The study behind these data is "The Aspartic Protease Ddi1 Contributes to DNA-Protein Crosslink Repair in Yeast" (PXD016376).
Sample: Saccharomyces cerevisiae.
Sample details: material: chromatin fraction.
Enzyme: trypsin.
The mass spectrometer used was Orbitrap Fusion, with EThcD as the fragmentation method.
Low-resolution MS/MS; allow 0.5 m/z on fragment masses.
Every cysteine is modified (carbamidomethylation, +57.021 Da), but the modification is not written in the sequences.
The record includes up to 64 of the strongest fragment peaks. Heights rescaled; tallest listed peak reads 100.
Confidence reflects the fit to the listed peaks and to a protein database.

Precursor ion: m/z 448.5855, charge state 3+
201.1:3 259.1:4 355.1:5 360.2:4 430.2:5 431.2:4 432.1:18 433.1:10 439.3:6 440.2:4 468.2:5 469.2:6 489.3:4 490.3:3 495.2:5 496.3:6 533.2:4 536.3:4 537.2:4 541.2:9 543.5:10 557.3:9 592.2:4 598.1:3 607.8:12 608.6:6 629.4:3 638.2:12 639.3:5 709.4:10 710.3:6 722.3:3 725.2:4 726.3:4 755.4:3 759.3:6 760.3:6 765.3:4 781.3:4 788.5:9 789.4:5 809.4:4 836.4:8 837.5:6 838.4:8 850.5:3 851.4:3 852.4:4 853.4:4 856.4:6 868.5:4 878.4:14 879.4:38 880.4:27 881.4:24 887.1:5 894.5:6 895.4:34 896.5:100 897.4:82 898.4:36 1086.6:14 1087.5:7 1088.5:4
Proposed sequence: IETPVTPTETKK (confidence 90%)
PTMs: none
Precursor error: +0.2 ppm
Matched intensity: 10%
Bonds covered: 6 of 11
Source protein: Coronin-like protein (CRN1, Q06440)
Position in protein: 515-526
Species: Saccharomyces cerevisiae
Measured neutral mass: 1342.735 Da
Order not shown by the fragments: I1-E2, T3-V5, T6-P7
Peak labels: z3 (360.2); z4 (489.3); z7 (788.5); z10^2 (543.5); c5 (557.3); c7 (755.4); c10 (1086.6); z11^2 or c11^2 (607.8)